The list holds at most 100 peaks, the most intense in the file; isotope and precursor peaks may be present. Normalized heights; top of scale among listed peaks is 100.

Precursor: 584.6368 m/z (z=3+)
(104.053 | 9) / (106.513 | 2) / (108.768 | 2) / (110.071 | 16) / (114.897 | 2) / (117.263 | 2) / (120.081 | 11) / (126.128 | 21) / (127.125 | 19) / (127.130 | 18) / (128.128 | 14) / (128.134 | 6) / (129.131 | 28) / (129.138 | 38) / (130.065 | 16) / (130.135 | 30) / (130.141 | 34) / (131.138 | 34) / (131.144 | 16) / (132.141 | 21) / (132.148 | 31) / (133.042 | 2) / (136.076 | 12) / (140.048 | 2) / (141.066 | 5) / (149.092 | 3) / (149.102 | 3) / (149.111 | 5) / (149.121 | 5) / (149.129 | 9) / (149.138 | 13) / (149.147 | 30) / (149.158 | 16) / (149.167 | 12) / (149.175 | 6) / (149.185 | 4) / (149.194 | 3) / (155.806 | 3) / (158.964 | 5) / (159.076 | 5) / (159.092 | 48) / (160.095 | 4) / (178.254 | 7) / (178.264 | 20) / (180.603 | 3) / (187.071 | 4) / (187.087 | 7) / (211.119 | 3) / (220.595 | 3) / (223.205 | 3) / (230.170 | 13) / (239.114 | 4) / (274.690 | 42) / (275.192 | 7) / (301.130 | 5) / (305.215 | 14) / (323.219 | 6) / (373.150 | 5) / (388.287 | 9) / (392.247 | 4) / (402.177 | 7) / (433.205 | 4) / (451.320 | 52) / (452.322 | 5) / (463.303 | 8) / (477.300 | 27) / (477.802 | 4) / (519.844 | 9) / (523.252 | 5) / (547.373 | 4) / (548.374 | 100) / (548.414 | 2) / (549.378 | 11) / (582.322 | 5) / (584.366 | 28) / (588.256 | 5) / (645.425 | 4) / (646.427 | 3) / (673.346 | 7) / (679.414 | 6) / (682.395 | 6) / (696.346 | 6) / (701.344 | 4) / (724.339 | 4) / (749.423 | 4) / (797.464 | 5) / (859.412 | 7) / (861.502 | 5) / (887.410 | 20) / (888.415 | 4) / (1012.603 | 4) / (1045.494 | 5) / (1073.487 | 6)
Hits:
* ADWLTHYWMPK[TMTpro] (very high, 99%)
Mods: a TMTpro tag on K11; Formula: C78[13C]7H119N17[15N]2O19S; Calculated monoisotopic mass: 1750.8826 Da; Mass error: +3.4 ppm; Bond coverage: 7 of 10; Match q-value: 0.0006; Protein match: Asparagine synthetase [glutamine-hydrolyzing] (Asns, Q61024); Protein's organism: Mus musculus; Precursor neutral mass: 1750.889 Da
Matched peaks: 104.053 -> immonium M, 110.071 -> immonium H, 126.128 -> reporter ion, 127.125 -> reporter ion, 127.130 -> reporter ion, 128.128 -> reporter ion, 128.134 -> reporter ion, 129.131 -> reporter ion, 129.138 -> reporter ion, 130.135 -> reporter ion, 130.141 -> reporter ion, 131.138 -> reporter ion, 131.144 -> reporter ion, 132.141 -> reporter ion, 132.148 -> reporter ion, 136.076 -> immonium Y, 159.076 -> a2, 159.092 -> immonium W, 160.095 -> immonium W isotope, 187.071 -> b2, 211.119 -> internal TH-CO, 239.114 -> internal TH, 274.690 -> y2^2, 275.192 -> y2^2 isotope, 301.130 -> internal HY, 305.215 -> cleaved tag, 373.150 -> b3, 402.177 -> internal THY, 451.320 -> y1, 452.322 -> y1 isotope, 548.374 -> y2, 549.378 -> y2 isotope, 588.256 -> internal THYW, 679.414 -> y3, 696.346 -> a6, 724.339 -> b6, 859.412 -> a7, 887.410 -> b7, 888.415 -> b7 isotope, 1045.494 -> a8, 1073.487 -> b8

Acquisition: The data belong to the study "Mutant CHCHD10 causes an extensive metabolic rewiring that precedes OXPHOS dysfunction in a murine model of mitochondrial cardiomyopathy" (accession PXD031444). The specimen is from Mus musculus. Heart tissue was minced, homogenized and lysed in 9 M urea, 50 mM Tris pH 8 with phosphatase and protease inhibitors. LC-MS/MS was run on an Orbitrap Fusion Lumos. Sample details: material: heart. Digestion protease: trypsin. Acquired on Orbitrap Fusion Lumos with HCD.